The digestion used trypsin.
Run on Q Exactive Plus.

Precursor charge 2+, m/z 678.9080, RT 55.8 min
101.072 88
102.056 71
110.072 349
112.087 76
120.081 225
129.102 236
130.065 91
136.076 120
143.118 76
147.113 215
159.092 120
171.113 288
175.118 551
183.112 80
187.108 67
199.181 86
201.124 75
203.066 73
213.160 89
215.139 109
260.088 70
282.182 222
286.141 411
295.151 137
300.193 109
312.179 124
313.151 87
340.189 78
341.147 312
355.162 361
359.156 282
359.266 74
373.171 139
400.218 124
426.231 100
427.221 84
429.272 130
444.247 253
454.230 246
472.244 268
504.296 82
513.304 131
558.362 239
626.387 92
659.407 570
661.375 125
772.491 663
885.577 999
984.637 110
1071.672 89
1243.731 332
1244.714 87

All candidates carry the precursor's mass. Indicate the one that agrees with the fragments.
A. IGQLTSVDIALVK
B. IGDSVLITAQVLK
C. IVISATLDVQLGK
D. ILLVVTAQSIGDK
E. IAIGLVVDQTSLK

Answer: B, IGDSVLITAQVLK. Compare the matched b and y ions: 5 for A, 13 for B, 3 for C, 2 for D and 2 for E.

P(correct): 99%
Labelled peaks:
m/z 885.577: y8
m/z 772.491: y7
m/z 659.407: y6
m/z 286.141: b3
m/z 355.162: b4-H2O
m/z 1243.731: y12
m/z 171.113: b2
m/z 359.156: int GDSV
m/z 472.244: b5
m/z 444.247: a5
m/z 454.230: b5-H2O
m/z 558.362: y5
m/z 129.102: y1-H2O
m/z 282.182: int SVL-H2O
m/z 147.113: y1
m/z 373.171: b4
m/z 400.218: int TAQV
m/z 984.637: y9
m/z 300.193: int SVL
m/z 215.139: int IT
m/z 213.160: int VL
m/z 1071.672: y10
m/z 101.072: Q immonium
m/z 143.118: a2
m/z 359.266: y3
m/z 203.066: int DS
m/z 260.088: int GDS
m/z 187.108: int SV